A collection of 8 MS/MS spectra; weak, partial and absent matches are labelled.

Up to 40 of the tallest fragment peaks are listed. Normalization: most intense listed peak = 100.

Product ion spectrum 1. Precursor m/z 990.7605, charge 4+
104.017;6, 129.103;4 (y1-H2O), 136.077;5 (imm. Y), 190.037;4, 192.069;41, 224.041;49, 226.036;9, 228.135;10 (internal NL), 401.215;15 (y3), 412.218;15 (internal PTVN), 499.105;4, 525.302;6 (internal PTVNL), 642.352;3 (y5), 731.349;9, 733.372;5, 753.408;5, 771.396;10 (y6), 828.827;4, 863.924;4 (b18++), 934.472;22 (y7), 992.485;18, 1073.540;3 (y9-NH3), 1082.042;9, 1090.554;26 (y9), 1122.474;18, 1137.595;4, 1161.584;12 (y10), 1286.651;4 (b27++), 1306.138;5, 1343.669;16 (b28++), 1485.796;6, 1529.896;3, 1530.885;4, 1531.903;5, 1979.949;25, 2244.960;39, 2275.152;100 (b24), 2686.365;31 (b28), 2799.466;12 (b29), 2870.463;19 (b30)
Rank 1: IGRPSELQTSGGGSDANVIAGHGIPTVNLAVGYEQIH(ox)TK (doubtful)

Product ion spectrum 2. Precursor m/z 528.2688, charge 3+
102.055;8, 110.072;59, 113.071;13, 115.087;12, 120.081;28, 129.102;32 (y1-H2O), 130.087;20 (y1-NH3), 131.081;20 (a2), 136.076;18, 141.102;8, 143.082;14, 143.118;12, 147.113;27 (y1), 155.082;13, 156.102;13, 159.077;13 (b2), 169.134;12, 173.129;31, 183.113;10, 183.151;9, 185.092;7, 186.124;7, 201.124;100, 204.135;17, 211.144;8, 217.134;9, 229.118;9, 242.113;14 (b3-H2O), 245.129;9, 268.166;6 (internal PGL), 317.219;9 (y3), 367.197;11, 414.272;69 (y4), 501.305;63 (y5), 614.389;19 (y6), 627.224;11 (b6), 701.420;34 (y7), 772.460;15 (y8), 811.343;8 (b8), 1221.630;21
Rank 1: GTTTEDIAASISPGLK + a sodium ion in place of a proton (+21.982 Da) (site open) (fairly confident)

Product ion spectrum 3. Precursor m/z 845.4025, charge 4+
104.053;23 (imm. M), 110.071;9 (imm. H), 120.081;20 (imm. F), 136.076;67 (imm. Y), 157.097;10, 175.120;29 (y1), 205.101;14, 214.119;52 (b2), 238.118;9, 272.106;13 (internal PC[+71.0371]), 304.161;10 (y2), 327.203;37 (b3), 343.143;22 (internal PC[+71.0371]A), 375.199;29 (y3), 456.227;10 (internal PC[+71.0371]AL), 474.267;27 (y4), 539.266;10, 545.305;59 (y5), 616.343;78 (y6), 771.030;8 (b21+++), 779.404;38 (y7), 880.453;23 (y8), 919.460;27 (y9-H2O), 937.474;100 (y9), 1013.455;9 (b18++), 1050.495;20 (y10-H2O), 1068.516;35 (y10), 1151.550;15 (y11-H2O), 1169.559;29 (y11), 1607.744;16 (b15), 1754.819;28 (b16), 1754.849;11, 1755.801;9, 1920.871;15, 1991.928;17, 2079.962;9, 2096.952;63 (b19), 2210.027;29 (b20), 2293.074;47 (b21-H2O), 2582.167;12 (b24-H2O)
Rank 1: VNLIGEHTDYN[+0.9840]GGHVFPC[+71.0371]ALTMGTYAAVAER (leaning)

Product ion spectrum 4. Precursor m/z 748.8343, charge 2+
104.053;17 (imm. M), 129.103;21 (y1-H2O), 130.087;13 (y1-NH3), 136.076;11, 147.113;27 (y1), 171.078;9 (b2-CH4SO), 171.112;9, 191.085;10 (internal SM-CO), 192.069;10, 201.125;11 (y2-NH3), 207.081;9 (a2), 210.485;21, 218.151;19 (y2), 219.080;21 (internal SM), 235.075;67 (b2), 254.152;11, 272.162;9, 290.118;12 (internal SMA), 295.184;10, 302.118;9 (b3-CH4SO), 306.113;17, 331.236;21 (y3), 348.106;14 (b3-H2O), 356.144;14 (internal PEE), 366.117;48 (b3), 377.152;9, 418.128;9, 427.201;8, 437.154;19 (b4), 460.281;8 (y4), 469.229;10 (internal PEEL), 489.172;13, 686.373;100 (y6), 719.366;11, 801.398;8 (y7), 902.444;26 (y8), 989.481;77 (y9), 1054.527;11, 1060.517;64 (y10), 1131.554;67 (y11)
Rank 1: M(ox)SMAASTDPEELAK (leaning) / MSM(ox)AASTDPEELAK (doubtful)

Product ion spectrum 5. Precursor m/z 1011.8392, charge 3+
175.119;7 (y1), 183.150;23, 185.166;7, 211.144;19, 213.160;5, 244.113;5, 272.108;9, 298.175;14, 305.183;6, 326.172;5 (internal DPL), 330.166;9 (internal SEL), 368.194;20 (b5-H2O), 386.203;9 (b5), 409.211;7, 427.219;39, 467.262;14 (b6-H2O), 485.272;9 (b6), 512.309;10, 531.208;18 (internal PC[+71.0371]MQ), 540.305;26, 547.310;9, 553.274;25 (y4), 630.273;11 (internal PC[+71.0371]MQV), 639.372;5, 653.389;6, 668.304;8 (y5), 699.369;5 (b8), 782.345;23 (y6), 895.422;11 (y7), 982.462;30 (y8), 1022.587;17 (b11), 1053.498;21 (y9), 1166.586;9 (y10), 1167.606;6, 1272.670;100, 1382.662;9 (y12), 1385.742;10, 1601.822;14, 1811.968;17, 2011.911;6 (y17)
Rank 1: SVAGAVVDPLLPC[+71.0371]MQVSELASLNN[+0.9840]NTYR (fairly confident)

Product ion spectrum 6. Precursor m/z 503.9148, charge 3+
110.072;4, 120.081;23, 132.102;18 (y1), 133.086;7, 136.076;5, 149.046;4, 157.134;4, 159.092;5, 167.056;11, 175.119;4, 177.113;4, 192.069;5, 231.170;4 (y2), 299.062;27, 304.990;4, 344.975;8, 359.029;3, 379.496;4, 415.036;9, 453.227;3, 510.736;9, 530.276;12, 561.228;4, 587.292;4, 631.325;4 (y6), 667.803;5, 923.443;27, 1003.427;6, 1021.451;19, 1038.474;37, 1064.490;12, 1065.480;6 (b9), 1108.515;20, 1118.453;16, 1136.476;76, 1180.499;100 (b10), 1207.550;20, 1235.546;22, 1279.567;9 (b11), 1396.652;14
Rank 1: RIMETPIADDVVL with a calcium ion in place of two protons (+37.947 Da) (unlocalised) (tentative)

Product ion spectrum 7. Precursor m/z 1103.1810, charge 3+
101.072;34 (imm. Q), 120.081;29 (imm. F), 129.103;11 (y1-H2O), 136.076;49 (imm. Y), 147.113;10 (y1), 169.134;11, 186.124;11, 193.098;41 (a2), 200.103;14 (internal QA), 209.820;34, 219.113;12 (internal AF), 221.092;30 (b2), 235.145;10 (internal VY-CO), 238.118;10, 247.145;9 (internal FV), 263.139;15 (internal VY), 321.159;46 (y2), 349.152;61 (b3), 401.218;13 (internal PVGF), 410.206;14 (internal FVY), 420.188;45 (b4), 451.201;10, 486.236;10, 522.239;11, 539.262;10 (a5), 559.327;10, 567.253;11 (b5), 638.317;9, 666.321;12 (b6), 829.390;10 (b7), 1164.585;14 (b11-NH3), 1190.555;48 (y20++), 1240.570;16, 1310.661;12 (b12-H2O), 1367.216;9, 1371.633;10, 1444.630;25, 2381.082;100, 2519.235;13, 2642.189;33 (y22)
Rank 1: GYQAFVYVPVGFVADHLEVLYDN[-17.0265]DYEC[+71.0371]K (doubtful)

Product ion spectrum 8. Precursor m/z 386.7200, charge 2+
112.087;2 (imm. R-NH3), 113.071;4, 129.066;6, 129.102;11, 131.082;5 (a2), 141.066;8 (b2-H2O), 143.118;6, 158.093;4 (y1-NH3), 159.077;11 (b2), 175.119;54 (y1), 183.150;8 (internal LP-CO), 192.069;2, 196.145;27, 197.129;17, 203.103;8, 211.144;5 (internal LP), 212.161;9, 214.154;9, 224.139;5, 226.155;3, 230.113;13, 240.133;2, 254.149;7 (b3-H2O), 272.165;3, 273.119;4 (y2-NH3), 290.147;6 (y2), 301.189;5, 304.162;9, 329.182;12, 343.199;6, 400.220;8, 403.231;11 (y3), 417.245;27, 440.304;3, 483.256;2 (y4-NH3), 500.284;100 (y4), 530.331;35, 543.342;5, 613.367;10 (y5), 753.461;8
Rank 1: GTLPIDR selected as M+1 (leaning) / GTLPLDR selected as M+1 (doubtful)

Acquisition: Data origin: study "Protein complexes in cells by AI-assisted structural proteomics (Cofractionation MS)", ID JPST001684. organism=Bacillus subtilis subsp. subtilis str. 168. Enzyme: trypsin. Instrument | Q Exactive.